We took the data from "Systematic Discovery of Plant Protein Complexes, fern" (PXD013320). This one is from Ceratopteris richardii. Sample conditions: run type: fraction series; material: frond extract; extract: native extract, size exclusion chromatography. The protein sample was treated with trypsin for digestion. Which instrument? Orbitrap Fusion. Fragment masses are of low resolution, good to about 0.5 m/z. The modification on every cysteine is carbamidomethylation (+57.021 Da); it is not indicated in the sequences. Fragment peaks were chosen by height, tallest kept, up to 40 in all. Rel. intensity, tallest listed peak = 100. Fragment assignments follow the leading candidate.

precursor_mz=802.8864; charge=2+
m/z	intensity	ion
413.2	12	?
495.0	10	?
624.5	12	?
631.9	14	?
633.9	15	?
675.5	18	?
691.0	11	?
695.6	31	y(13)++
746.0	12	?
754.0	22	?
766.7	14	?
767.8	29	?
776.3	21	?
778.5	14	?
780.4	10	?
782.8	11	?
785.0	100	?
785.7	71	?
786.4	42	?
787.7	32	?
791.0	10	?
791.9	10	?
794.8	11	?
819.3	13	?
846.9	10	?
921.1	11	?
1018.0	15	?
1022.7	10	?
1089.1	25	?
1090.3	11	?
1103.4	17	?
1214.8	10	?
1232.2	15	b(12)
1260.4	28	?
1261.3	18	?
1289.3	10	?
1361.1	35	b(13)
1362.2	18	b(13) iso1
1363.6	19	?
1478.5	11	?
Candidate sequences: {"KSTAESAEIEADEPK": "90%"}
Elemental formula: C66H109N17O29
Theoretical neutral mass: 1603.7577 Da
Bond coverage: 3 of 14
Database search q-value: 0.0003
Protein's organism: Ceratopteris richardii
Stretches of unproven order: K1-S2, T3-D12, P14-K15